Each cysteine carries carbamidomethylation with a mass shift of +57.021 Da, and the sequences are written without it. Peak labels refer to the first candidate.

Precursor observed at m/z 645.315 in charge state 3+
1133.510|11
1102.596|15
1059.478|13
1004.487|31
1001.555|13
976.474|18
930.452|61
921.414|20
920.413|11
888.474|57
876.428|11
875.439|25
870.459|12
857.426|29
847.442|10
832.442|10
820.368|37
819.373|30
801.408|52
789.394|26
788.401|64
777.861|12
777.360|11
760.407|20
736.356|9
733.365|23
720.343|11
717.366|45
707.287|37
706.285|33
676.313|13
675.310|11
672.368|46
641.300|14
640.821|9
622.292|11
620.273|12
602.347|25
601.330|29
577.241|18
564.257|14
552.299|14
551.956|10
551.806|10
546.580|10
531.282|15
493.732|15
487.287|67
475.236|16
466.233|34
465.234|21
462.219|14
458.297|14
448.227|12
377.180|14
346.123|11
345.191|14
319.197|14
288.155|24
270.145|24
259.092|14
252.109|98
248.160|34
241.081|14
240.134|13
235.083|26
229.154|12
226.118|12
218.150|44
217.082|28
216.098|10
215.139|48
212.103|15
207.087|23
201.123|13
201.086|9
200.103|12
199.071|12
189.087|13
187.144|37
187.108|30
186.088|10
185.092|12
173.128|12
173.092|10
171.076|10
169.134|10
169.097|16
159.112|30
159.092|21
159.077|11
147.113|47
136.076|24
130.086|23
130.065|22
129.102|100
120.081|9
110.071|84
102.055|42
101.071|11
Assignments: E immonium (102.055), y(1)-18 (129.102), y(1)-17 (130.086), y(1) (147.113), W immonium (159.092), a(2) (173.128), y(4)-17^2+ (187.108), b(2) (201.123), internal PAA (240.134), y(2) (248.160), y(3) (319.197), internal SEE (346.123), y(5) (487.287), b(9)-18^2+ (493.732), y(6) (601.330), y(7) (672.368), b(6) (717.366), a(7) (760.407), b(7) (788.401), y(8) (801.408), a(8) (847.442), b(8)-18 (857.426), b(8) (875.439), y(9) (930.452), b(9) (1004.487), b(10) (1133.510)
Best match: SLRSSWASEEEANPAATK
Probability: 0.99
PTMs: none
Elemental formula: C81H128N24O31
Monoisotopic mass: 1932.9177 Da
Share of listed intensity explained: 37%
Bond coverage: 12 of 17
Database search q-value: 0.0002
Species: Homo sapiens
Precursor neutral mass: 1932.923 Da

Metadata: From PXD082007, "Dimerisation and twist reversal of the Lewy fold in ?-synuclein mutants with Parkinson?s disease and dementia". Source organism: Homo sapiens. Sample conditions: material: brain; extract: sarkosyl-insoluble fraction; method: label-free LC-MS/MS, Q Exactive Plus. The protease here was trypsin. For these spectra the fragmentation method was HCD.